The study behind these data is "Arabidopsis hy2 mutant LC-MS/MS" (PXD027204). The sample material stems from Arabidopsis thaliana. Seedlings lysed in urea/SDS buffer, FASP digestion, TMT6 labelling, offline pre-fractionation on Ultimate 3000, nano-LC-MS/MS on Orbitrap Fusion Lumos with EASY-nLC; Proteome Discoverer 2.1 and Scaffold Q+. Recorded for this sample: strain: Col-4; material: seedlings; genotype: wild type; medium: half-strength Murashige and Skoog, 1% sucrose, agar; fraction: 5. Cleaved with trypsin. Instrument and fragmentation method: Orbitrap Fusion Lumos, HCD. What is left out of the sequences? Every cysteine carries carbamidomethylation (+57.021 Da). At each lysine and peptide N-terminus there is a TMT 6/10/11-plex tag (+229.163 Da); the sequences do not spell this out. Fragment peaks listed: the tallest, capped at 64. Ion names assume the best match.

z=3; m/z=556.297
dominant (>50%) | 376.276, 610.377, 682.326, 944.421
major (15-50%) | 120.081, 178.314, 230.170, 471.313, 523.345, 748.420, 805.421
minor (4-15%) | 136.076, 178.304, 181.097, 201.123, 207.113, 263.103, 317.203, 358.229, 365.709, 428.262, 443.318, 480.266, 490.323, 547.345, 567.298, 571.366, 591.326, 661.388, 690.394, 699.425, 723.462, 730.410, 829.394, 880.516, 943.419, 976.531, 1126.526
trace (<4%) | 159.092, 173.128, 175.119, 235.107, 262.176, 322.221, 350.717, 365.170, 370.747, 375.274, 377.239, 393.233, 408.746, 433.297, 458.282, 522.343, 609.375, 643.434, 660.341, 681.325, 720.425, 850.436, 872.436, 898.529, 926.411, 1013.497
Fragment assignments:
- 376.28: y1
- 523.35: y2
- 262.18: y2 2+
- 610.38: y3
- 723.46: y4
- 317.20: b1
- 480.27: b2
- 567.30: b3
- 682.33: b4
- 829.39: b5
- 944.42: b6
- 926.41: b6-H2O
- 1126.53: b8-H2O
- 173.13: int IS-CO
- 201.12: int IS
- 207.11: int SF-CO
- 235.11: int SF
- 263.10: int DF
- 120.08: imm F
- 136.08: imm Y
- 230.17: intact tag
Likeliest peptide: SYSDFDISFK, near certain
PTMs: only the fixed ones
Elemental formula: C72[13C]8H117N13[15N]2O23
Share of listed intensity explained: 63%
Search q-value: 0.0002
Precursor neutral mass: 1665.869 Da
Residues the ladder does not order: none
Probably mixed in: FLGNSIDVYPVGR (3+, m/z 555.98): y1 175.12, y4 428.26, b2 490.32, b3 547.35, y5 591.33, b4 661.39, y6 690.39, b5 748.42, y7 805.42, b7 976.53